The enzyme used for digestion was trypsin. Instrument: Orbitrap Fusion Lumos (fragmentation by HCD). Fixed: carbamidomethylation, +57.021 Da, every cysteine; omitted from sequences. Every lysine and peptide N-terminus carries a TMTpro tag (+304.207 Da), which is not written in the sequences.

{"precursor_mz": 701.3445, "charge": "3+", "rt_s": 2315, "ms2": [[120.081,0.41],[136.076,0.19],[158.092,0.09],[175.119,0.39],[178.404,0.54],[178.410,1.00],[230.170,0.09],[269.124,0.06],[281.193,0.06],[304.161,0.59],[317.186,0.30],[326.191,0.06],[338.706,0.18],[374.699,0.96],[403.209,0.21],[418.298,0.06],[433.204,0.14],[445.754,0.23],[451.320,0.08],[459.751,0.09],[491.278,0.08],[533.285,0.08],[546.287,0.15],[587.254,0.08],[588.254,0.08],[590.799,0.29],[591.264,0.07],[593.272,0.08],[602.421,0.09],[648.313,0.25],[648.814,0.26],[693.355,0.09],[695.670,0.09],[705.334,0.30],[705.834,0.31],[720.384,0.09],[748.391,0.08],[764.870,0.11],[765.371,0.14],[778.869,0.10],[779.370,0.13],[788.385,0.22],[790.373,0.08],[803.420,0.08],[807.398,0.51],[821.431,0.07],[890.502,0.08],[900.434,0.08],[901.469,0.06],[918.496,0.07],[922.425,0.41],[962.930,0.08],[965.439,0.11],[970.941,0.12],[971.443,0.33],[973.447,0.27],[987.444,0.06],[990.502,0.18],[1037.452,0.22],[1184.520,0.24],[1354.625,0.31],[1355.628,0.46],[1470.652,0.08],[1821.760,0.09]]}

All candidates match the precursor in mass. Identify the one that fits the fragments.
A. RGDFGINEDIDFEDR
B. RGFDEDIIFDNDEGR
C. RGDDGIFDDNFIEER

Candidate C. b and y ions matched: 2 for A, 2 for B and 21 for C.

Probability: 99%
Labelled peaks:
| m/z | ion |
|---|---|
| 374.699 | b4++ |
| 304.161 | y2 |
| 807.398 | y6 |
| 1355.628 | y11 isotope |
| 120.081 | imm F |
| 922.425 | y7 |
| 175.119 | y1 |
| 1354.625 | y11 |
| 705.834 | b10++ isotope |
| 317.186 | b3++ |
| 705.334 | b10++ |
| 590.799 | b8++ |
| 648.814 | b9++ isotope |
| 648.313 | b9++ |
| 1184.520 | y9 |
| 1037.452 | y8 |
| 788.385 | b5-NH3 |
| 403.209 | b5++ |
| 546.287 | y4 |
| 433.204 | y3 |
| 779.370 | b11++ isotope |
| 778.869 | b11++ |
| 459.751 | b6++ |
| 695.670 | p-NH3+++ |
| 693.355 | y5 |
| 158.092 | y1-NH3 |
| 748.391 | b4 |
| 790.373 | y6-NH3 |
| 890.502 | a6 |
| 533.285 | b7++ |
| 918.496 | b6 |
| 901.469 | b6-NH3 |